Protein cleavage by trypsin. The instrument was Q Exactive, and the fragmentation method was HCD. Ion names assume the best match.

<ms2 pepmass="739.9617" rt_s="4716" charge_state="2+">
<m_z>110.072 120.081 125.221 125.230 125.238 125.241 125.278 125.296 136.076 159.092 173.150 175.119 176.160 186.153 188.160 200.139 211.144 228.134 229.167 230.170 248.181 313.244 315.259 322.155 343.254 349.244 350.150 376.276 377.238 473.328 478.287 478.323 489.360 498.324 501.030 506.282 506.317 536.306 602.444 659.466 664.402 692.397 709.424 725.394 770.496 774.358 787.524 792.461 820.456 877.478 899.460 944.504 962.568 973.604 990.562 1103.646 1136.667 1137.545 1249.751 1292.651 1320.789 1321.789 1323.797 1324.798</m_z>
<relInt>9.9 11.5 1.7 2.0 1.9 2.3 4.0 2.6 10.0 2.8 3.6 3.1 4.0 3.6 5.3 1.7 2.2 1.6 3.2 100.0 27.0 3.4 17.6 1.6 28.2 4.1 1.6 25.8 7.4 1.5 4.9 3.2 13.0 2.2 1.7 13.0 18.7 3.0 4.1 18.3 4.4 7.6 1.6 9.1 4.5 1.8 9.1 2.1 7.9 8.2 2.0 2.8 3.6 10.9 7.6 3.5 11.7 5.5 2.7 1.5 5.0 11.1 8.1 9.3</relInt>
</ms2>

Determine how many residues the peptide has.
Number of residues: 8.

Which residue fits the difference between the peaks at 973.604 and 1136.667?
gap=163.063; residue=tyrosine (Y); residue mass=163.063

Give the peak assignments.
mz,ion
376.276,y1
489.360,y2
602.444,y3
659.466,y4
787.524,y5
973.604,y6
1136.667,y7
343.254,b1
506.317,b2
692.397,b3
820.456,b4
877.478,b5
990.562,b6
1103.646,b7
770.496,y5-17
315.259,a1
478.323,a2
664.402,a3
792.461,a4
962.568,a6
322.155,internal YW-28
350.150,internal YW
136.076,immonium Y
159.092,immonium W
230.170,cleaved tag

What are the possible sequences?
[TMT6plex]-IYWQGLLK[TMT6plex], 0.99